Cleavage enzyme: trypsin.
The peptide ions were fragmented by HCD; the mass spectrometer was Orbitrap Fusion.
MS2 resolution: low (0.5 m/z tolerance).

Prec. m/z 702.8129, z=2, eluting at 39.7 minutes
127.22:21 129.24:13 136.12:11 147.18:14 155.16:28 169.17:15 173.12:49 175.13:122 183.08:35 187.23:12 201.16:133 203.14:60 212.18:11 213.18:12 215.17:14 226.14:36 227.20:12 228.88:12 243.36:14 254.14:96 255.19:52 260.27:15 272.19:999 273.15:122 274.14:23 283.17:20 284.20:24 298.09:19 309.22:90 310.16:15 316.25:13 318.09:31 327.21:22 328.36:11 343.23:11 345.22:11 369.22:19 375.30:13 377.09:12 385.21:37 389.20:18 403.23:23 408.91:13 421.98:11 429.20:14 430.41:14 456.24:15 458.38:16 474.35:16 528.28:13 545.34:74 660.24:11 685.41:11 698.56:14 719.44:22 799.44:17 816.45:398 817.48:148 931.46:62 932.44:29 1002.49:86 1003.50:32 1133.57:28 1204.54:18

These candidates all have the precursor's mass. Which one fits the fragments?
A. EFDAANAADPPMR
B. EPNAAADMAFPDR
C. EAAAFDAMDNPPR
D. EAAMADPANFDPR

Option D: EAAMADPANFDPR. Tally of matched b and y ions: 5 for A, 2 for B, 8 for C and 12 for D.

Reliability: very high
Ions assigned: 173.12: a2, 175.13: y1, 183.08: b2-H2O, 201.16: b2, 254.14: b3-H2O, 272.19: y2 or b3, 385.21: b4-H2O, 403.23: b4, 719.44: y6, 816.45: y7, 817.48: y7 isotope, 931.46: y8, 932.44: y8 isotope, 1002.49: y9, 1003.50: y9 isotope